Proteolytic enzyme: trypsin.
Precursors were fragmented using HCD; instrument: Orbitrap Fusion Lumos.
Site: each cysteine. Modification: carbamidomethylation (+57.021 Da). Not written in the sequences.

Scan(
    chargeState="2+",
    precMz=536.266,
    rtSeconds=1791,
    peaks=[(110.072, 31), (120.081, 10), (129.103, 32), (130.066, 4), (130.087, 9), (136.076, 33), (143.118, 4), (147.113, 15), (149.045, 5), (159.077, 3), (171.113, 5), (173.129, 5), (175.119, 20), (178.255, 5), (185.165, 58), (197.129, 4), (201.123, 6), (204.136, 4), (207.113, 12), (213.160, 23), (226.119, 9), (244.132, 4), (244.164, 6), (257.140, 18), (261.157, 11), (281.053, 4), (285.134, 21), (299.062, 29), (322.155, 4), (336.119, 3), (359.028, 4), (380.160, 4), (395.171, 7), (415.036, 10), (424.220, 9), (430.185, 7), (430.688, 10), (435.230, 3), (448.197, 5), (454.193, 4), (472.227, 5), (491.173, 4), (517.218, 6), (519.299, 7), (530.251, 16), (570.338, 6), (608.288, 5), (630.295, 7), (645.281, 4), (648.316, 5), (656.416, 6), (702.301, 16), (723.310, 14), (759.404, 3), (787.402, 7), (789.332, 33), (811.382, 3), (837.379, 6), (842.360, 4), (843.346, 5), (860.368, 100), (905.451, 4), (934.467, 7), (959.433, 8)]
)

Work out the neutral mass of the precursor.
First m/z − 1.00728, then × 2: 1070.517 Da.

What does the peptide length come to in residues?
A total of 8 residues.

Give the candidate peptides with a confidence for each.
HFYSIYNK (confidence 99%)

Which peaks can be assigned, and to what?
imm(H) (110.072) | imm(F) (120.081) | y1-H2O (129.103) | y1-NH3 (130.087) | imm(Y) (136.076) | y1 (147.113) | y2-NH3 (244.132) | a2 (257.140) | y2 (261.157) | b2 (285.134) | y3 (424.220) | b3-H2O (430.185) | b3 (448.197) | b4-H2O (517.218) | b5 (648.316) | y6 (787.402) | b6 (811.382) | y7 (934.467)

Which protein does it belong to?
GTP diphosphokinase (Moth_1680, Q2RHV7), residues 238 to 245; the same sequence is also encoded elsewhere (other genes: 1).

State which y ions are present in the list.
y1, y2, y3, y6 and y7.